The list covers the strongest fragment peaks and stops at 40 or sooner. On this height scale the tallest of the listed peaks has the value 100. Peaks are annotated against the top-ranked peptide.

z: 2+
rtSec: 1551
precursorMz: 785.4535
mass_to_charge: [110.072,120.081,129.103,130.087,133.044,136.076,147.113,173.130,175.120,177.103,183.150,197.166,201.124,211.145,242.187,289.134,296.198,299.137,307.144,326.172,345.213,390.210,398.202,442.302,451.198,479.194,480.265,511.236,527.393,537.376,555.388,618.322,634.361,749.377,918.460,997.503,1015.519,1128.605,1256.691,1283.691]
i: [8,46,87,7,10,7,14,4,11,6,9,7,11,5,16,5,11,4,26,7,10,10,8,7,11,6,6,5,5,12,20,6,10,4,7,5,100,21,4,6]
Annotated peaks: {"y1": 175.12, "y4": 390.21, "y6": 618.32, "y9": 918.46, "y10": 1015.52, "y11": 1128.61, "y12": 1256.69, "b2": 201.12, "b4": 442.30, "b5": 555.39, "y10-18": 997.50, "b3-18": 296.20, "b5-18": 537.38, "a2": 173.13, "a5": 527.39, "internal LP-28": 183.15, "internal LP": 211.15, "internal LK": 242.19, "internal PSN": 299.14, "internal PSNV": 398.20}
Candidate: LSLKLPSNVVEGSAR, probability 99%
Modified residues: none | Molecular formula: C68H120N20O22 | Theoretical neutral mass: 1568.8886 Da | Precursor error: +2.4 ppm | Explained intensity: 49% | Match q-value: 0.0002 | Order not shown by the fragments: L1-S2, S7-V9, V10-E11, G12-A14

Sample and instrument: Protease: trypsin. For these measurements the instrument was Q Exactive and fragmentation was done by HCD.